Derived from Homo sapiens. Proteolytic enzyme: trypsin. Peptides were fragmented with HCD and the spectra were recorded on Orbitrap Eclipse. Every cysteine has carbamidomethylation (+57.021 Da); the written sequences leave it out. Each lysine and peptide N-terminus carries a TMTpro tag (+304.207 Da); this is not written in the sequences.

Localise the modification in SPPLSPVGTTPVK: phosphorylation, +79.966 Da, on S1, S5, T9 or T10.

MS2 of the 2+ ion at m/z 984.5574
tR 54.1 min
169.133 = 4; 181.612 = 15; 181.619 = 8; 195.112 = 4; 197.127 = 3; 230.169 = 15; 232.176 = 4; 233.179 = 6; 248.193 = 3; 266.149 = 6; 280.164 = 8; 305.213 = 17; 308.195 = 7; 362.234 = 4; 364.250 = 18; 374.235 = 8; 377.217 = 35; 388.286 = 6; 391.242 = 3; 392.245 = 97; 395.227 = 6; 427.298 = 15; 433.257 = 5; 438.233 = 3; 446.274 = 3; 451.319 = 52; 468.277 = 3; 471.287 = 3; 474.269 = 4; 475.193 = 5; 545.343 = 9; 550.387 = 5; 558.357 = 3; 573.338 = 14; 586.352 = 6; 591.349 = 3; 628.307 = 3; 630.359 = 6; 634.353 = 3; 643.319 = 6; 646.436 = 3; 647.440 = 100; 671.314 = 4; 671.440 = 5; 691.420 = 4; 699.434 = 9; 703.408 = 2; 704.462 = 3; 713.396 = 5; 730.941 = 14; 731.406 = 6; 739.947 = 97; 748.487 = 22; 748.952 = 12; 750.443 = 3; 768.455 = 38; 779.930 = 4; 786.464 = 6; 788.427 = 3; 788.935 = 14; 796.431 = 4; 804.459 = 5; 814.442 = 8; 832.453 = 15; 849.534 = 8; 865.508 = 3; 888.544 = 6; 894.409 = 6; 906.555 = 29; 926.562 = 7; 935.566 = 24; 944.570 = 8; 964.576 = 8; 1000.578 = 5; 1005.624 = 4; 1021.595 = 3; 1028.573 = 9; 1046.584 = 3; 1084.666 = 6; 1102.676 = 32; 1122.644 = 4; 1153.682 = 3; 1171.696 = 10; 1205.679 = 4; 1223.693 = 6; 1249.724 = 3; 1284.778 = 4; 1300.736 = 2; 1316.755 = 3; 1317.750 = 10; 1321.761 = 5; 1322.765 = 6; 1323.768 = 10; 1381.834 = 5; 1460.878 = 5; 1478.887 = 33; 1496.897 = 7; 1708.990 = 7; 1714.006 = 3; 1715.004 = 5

The modified site is S5, giving SPPLS[Phospho]PVGTTPVK. b1+ at 392.245, b4+ at 699.434 and y12++ at 788.935: consistent with S5, not with S1. A modification at S5 accounts for y5+ at 849.534, y6+ at 906.555 and y8+ at 1102.676, whereas one at T9 does not. ion(s): y4+ at 748.487, y6+ at 906.555 and y8+ at 1102.676 | fits: S5 | does not fit: T10.

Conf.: high
Peak annotations: 169.13 PV-CO internal | 195.11 PP internal | 197.13 PV internal | 305.21 cleaved tag | 308.20 PPL internal | 364.25 a1+ | 392.25 b1+ | 451.32 y1+ | 471.29 b2-H2O+ | 475.19 PPLS[Phospho] internal | 550.39 y2+ | 558.36 a3+ | 586.35 b3+ | 647.44 y3+ | 671.31 PPLS[Phospho]PV internal | 671.44 a4+ | 691.42 y11-H3PO4++ | 699.43 b4+ | 731.41 y11-H2O++ | 739.95 y12-H3PO4++ | 748.49 y4+ | 768.46 b5-H3PO4+ | 779.93 y12-H2O++ | 788.94 y12++ | 849.53 y5+ | 865.51 b6-H3PO4+ | 888.54 y6-H2O+ | 906.56 y6+ | 935.57 prec-H3PO4++ | 964.58 b7-H3PO4+ | 1005.62 y7+ | 1021.60 b8-H3PO4+ | 1084.67 y8-H2O+ | 1102.68 y8+ | 1122.64 b9-H3PO4+ | 1171.70 y9-H3PO4+ | 1223.69 b10-H3PO4+ | 1284.78 y10-H3PO4+ | 1381.83 y11-H3PO4+ | 1478.89 y12-H3PO4+